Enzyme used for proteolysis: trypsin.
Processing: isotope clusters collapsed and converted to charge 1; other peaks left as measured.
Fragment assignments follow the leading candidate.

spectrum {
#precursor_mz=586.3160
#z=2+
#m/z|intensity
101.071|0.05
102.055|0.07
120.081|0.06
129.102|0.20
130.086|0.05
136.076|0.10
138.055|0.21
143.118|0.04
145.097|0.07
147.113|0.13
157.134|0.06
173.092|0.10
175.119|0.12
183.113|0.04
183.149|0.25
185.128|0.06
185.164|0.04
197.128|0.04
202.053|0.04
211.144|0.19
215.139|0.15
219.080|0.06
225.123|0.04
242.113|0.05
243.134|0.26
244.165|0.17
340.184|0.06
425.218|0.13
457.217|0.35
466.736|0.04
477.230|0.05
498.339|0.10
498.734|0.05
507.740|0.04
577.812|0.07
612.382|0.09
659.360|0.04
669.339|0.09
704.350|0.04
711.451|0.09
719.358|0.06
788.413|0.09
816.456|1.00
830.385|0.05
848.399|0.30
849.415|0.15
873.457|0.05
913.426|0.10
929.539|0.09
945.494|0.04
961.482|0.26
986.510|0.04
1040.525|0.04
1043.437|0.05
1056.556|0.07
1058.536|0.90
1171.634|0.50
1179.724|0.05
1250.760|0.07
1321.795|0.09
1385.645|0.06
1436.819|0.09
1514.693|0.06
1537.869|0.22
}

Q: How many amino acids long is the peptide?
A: Residues: 10.

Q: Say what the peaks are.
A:
| m/z | ion |
|---|---|
| 147.113 | y_1 +K |
| 477.230 | y_4 +DQS |
| 719.358 | y_6 +EI |
| 848.399 | y_7 +E |
| 961.482 | y_8 +I |
| 1058.536 | y_9 +P |
| 211.144 | b_2 +IP |
| 129.102 | y_1-18 |
| 130.086 | y_1-17 |
| 830.385 | y_7-18 |
| 1040.525 | y_9-18 |
| 183.149 | a_2 |
| 340.184 | PIE internal |
| 101.071 | immonium Q |
| 102.055 | immonium E |

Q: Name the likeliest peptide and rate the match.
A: IPIEEIDQSK
Confidence: 99%

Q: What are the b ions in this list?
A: b2.

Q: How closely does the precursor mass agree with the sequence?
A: Theoretical m/z = 586.3139, thus error = +3.6 ppm.

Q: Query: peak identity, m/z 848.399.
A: That's y_7 at m/z 848.399, in other words the last 7 residues (EEIDQSK), charge 1+.